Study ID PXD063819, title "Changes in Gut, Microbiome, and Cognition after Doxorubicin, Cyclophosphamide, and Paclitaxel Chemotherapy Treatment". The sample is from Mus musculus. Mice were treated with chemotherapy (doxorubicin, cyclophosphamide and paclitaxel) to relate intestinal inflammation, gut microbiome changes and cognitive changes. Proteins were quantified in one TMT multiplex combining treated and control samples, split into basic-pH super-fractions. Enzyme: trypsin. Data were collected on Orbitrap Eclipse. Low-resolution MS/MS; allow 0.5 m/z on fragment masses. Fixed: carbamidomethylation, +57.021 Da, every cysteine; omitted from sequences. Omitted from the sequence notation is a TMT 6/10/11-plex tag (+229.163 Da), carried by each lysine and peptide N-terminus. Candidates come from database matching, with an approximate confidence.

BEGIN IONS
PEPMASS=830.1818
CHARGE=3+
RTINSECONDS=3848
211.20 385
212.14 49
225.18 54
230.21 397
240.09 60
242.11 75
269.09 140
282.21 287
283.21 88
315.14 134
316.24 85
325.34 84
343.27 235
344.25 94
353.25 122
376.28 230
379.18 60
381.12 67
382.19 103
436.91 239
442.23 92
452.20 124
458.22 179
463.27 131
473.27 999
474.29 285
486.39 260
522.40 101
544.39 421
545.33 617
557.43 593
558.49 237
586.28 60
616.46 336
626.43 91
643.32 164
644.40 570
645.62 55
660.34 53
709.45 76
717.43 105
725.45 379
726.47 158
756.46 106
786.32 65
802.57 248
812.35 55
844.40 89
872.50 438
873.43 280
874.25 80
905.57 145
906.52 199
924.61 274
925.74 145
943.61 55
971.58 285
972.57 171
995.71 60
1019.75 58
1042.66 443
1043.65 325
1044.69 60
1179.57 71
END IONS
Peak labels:
376.28 y1
473.27 y2
544.39 y3
643.32 y4
756.46 y5
924.61 y7
995.71 y8
343.27 b1
442.23 b2
557.43 b3
725.45 b5
872.50 b6
436.91 b6²⁺
971.58 b7
1042.66 b8
906.52 y7-H2O
943.61 a7
626.43 y4-NH3 or a4
474.29 y2 13C
558.49 b3 13C
726.47 b5 13C
873.43 b6 13C
925.74 y7 13C
972.57 b7 13C
1043.65 b8 13C
Candidates:
1. IVDPAFVAPLLQAPALVAPK (confidence 99%)
Molecular formula: C114[13C]8H200N24[15N]2O28 | Calculated mass: 2487.5234 Da | Error: +0.0 ppm | Cleavages seen: 14 of 19 | Measured neutral mass: 2487.524 Da | Residues whose order the peaks leave open: P4-A5, P9-Q12, P14-A15